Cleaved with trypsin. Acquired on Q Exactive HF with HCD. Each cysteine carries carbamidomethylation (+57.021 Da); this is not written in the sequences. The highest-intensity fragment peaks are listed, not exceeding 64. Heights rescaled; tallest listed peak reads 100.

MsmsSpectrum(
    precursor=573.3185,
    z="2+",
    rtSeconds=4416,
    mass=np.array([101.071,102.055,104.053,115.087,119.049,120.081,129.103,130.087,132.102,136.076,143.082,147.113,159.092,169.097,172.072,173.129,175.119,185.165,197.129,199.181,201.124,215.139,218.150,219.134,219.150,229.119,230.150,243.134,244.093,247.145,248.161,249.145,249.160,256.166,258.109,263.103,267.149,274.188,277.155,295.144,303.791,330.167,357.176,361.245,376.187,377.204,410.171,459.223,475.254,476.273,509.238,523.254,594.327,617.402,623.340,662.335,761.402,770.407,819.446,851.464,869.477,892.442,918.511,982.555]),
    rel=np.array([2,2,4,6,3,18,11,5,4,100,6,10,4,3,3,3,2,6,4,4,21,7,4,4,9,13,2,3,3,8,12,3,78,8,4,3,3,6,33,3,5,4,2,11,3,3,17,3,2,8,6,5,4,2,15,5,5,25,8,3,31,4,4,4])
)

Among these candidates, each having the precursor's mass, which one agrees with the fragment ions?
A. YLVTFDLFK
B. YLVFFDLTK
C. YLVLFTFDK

B; YLVFFDLTK. For the b and y ions, the match counts are 5 for A, 9 for B and 5 for C.

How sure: near certain, 99%
Ions assigned:
| m/z | ion |
|---|---|
| 120.081 | Imm-F |
| 129.103 | y1-H2O |
| 130.087 | y1-NH3 |
| 136.076 | Imm-Y |
| 147.113 | y1 |
| 197.129 | int. LT-H2O |
| 201.124 | int. DL-CO |
| 215.139 | int. LT |
| 219.150 | int. VF-CO |
| 229.119 | int. DL |
| 230.150 | y2-H2O |
| 247.145 | int. VF |
| 248.161 | y2 |
| 249.160 | a2 |
| 263.103 | int. FD |
| 267.149 | int. FF-CO |
| 277.155 | b2 |
| 295.144 | int. FF |
| 330.167 | int. DLT |
| 361.245 | y3 |
| 376.187 | int. FDL |
| 410.171 | int. FFD |
| 476.273 | y4 |
| 509.238 | int. VFFD |
| 523.254 | int. FFDL |
| 623.340 | y5 |
| 770.407 | y6 |
| 851.464 | y7-H2O |
| 869.477 | y7 |
| 982.555 | y8 |